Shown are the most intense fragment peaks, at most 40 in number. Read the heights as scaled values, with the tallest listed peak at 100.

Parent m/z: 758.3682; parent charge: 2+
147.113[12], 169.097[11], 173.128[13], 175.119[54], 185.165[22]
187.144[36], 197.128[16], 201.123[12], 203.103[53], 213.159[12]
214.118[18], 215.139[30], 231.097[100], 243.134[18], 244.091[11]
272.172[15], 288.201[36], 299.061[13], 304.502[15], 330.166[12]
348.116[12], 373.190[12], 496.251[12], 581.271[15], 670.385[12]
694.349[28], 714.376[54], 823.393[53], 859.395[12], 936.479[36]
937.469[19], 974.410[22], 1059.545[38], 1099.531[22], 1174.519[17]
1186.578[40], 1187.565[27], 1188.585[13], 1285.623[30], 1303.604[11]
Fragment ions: 175.119 y1, 203.103 a2, 215.139 int(LE-CO), 231.097 b2, 243.134 int(LE), 244.091 int(NE), 330.166 b3, 581.271 y4, 694.349 y5, 823.393 y6, 936.479 y7, 1099.531 y8, 1186.578 y9, 1285.623 y10
Peptide: TEVSYLEIYNER, confident
Molecular formula: C67H102N16O24; Calculated mass: 1514.7253 Da; Cleavages seen: 8 of 11; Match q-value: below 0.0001; Stretches of unproven order: T1-E2, Y9-E11

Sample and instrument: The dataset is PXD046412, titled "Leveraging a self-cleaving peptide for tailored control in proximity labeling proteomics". The origin of the sample is Homo sapiens. The sample: material: cells; extract: streptavidin pull-down of biotinylated proteins. enzyme=trypsin. The data come from Q Exactive HF. Charge deconvolution was applied to those fragments whose charge was readable.